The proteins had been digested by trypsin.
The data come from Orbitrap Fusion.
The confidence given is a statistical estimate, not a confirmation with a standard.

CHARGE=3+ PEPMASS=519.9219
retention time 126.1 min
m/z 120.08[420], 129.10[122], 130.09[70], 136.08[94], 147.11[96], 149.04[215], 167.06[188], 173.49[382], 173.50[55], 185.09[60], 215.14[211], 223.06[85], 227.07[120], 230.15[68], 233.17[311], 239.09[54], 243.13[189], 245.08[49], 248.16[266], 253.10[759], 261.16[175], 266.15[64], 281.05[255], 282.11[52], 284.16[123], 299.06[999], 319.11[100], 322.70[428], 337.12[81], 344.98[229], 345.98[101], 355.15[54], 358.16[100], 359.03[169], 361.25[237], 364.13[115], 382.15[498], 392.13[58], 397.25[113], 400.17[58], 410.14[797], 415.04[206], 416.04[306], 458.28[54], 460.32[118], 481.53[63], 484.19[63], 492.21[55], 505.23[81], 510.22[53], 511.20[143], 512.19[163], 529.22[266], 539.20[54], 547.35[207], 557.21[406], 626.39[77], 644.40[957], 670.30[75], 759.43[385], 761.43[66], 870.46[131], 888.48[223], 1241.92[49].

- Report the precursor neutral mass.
  1556.744 Da [(m/z − 1.00728) × 3].

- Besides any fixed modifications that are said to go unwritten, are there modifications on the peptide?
  Yes. Modification(s): carboxymethylation on C5.

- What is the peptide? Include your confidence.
  1. FETFC[+58.0055]LDPSLVTK | 0.98

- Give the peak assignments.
  immonium F 120.08
y1-H2O 129.10
y1-NH3 130.09
y1 147.11
y2-H2O 230.15
y2 248.16
y6 2+ 322.70
int TFC[+58.0055]-H2O 392.13
int PSLV 397.25
int TFC[+58.0055] 410.14
y4 460.32
y5 547.35
y6-H2O 626.39
y6 644.40
y7 759.43

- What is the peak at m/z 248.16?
  The peak at m/z 248.16 comes from y2, that is, the last 2 residues (TK), charge 1+.

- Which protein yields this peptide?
  Signal recognition particle subunit SRP68 (SRP68, Q9UHB9), residues 558 to 570.

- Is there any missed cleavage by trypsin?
  None present.